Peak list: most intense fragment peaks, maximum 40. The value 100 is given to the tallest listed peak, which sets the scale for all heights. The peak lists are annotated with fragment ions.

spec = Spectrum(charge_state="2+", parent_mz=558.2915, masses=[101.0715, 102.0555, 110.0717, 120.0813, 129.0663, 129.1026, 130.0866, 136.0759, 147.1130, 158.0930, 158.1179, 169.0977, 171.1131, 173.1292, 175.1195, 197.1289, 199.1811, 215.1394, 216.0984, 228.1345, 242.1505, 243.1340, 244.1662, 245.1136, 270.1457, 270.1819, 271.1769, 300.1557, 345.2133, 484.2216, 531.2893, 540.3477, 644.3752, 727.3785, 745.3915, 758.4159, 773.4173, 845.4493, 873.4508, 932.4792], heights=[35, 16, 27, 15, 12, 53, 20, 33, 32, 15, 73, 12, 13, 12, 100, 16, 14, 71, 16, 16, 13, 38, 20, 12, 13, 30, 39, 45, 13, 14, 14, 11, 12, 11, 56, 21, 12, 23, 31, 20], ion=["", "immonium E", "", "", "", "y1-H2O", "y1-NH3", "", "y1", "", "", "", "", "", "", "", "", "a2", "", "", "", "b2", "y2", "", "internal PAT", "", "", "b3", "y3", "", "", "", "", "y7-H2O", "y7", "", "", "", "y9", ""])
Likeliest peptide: LEGAPATMTPK
How sure: high
Mods: none | Molecular formula: C48H82N12O16S | Calculated monoisotopic mass: 1114.5692 Da | Mass error: -0.7 ppm | Bond coverage: 6 of 10

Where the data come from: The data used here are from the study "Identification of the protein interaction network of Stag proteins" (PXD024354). Species sampled: Homo sapiens. Sample conditions: strain: HCT116 RAD21-mAID-mClover OsTIR1; material: chromatin-bound protein immunoprecipitate. The proteins underwent trypsin digestion. Spectra were acquired on Q Exactive. Fragments with a clear isotope pattern were recalculated as singly charged ions.